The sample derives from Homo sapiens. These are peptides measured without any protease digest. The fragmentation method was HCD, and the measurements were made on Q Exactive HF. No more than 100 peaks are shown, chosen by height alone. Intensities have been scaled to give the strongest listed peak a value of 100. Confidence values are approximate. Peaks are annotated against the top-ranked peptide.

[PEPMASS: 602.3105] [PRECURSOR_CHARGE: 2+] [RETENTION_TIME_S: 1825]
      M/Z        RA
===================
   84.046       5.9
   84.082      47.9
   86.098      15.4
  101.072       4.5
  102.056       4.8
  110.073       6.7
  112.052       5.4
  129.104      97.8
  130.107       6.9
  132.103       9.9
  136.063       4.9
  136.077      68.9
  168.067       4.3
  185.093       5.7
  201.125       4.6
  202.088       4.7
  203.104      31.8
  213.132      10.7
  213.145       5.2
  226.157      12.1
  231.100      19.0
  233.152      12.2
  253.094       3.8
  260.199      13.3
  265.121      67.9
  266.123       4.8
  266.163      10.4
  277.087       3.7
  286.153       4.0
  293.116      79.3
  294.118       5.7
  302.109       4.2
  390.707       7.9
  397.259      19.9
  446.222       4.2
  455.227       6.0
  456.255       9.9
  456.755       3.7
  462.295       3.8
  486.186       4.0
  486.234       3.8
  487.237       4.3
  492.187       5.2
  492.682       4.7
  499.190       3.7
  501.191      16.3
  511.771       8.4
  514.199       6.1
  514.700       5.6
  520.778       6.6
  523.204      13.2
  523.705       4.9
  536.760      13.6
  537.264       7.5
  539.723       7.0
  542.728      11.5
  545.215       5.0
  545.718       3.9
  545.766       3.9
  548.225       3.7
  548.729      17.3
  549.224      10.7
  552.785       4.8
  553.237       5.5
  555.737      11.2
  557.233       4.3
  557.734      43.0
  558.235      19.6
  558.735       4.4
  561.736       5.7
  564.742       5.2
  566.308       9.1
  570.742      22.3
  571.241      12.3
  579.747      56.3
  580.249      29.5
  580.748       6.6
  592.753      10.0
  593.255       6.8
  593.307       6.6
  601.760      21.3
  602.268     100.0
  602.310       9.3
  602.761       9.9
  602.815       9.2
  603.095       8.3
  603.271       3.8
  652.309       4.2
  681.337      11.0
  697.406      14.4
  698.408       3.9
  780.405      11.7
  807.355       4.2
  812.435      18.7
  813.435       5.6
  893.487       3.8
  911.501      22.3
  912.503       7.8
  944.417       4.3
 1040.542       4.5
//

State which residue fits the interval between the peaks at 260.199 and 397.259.
Between the peaks lies a gap of 137.060, matching histidine (H), for which the residue mass is 137.059.

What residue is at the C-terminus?
That is leucine or isoleucine (L/I).

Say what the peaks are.
y1	132.103
y2	260.199
y3	397.259
y6	697.406
y7	812.435
y8	911.501
y8++	456.255
y9	1040.542
y9++	520.778
b2	293.116
b7	807.355
b8	944.417
b9++	536.760
y8-H2O	893.487
y9-H2O++	511.771
a2	265.121
prec-H2O++	593.307
prec++	602.310
immonium E-H2O	84.046
immonium K-NH3	84.082
immonium L/I	86.098
immonium E	102.056
immonium H	110.073
immonium Y	136.077
a2 isotope	266.123
b2 isotope	294.118
y8++ isotope	456.755
b9++ isotope	537.264
prec++ isotope	602.815
y6 isotope	698.408
y7 isotope	813.435
y8 isotope	912.503

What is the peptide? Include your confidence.
YEVDGKDHKI
Confidence: confident, 99%

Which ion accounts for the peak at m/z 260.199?
The ion at m/z 260.199 is y2, corresponding to the last 2 residues (KI), charge 1+.

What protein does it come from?
Histone acetyltransferase KAT8 (KAT8, Q9H7Z6), residues 249 to 258.

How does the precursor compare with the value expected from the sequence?
Against the calculated m/z of 602.3039, the error is +11.0 ppm.